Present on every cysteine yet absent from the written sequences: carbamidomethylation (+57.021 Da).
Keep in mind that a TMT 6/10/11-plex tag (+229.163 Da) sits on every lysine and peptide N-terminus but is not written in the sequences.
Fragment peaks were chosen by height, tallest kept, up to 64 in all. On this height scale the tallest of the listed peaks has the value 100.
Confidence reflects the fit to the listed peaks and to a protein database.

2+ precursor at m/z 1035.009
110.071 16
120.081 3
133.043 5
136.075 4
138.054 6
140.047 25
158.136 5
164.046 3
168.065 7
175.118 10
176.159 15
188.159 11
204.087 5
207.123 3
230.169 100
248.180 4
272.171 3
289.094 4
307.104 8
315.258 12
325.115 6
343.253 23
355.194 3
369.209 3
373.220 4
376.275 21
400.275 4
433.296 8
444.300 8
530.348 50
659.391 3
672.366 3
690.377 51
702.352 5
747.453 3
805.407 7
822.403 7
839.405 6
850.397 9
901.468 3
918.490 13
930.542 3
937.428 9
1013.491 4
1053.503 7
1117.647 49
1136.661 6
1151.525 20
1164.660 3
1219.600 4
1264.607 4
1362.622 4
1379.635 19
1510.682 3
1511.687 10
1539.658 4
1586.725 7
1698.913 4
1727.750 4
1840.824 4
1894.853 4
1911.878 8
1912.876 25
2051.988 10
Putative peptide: LTDMCSVDLDCPGK, secure
Calculated monoisotopic mass: 2068.0045 Da | Cleavages seen: 11 of 13 | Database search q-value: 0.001 | Source protein: WAP domain-containing protein (NEMVEDRAFT_v1g113727, A7SCV5) | Neutral mass: 2068.003 Da | Residues the ladder does not order: M4-C5, V7-D8
Identified fragments:
mz,ion
376.275,y(1)
433.296,y(2)
530.348,y(3)
805.407,y(5)
918.490,y(6)
1510.682,y(11)
343.253,b(1)
444.300,b(2)
850.397,b(5)
937.428,b(6)
1151.525,b(8)
1264.607,b(9)
1379.635,b(10)
1539.658,b(11)
672.366,y(4)-H2O
901.468,y(6)-NH3
1362.622,y(10)-NH3
315.258,a(1)
822.403,a(5)
133.043,imm(C(cam))
230.169,intact tag

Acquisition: In terms of species, the sample is from Nematostella vectensis. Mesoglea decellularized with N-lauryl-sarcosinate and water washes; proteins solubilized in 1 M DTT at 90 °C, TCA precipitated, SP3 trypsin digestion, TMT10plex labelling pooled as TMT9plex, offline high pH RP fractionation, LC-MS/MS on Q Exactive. Sample conditions: material: decellularized mesoglea (extracellular matrix). The digest was prepared with trypsin. Instrument: Q Exactive.